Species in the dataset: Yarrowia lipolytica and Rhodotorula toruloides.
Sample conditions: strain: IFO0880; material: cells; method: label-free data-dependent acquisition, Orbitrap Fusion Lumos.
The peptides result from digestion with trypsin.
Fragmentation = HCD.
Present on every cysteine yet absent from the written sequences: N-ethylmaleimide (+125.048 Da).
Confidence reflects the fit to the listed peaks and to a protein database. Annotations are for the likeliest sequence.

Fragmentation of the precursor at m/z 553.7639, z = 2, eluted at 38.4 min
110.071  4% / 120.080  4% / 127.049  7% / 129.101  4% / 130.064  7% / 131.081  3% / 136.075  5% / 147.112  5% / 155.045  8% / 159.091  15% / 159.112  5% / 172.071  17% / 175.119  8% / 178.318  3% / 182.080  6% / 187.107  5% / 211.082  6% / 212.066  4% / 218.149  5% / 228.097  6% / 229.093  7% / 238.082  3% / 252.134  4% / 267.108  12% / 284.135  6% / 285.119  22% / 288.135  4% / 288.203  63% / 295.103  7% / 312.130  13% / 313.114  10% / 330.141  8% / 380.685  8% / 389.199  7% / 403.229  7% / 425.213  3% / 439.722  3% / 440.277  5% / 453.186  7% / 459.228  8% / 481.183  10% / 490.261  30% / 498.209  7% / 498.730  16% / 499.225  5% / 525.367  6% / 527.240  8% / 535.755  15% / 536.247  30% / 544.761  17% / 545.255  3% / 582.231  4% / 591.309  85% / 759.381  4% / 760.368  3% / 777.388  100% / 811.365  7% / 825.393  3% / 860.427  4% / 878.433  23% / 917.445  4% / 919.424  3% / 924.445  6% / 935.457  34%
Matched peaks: 175.119 -> y1+ | 288.203 -> y2+ | 403.229 -> y3+ | 490.261 -> y4+ | 591.309 -> y5+ | 777.388 -> y6+ | 389.199 -> y6++ | 878.433 -> y7+ | 439.722 -> y7++ | 935.457 -> y8+ | 172.071 -> b2+ | 229.093 -> b3+ | 330.141 -> b4+ | 759.381 -> y6-H2O+ | 760.368 -> y6-NH3+ | 380.685 -> y6-NH3++ | 860.427 -> y7-H2O+ | 917.445 -> y8-H2O+ | 459.228 -> y8-H2O++ | 155.045 -> b2-NH3+ | 211.082 -> b3-H2O+ | 212.066 -> b3-NH3+ | 312.130 -> b4-H2O+ | 313.114 -> b4-NH3+ | 498.209 -> b5-H2O+ | 544.761 -> p-H2O++ | 545.255 -> p-NH3++ | 288.135 -> int TW | 159.091 -> imm. W
ID: GNGTWTSDLR
Confidence in the match: 99%
PTMs: none; Theoretical neutral mass: 1105.5152 Da; Share of listed intensity explained: 67%; Backbone bonds with an ion: 8 of 9; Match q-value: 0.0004; Measured neutral mass: 1105.513 Da; Order not fixed by the main ion series: G1-N2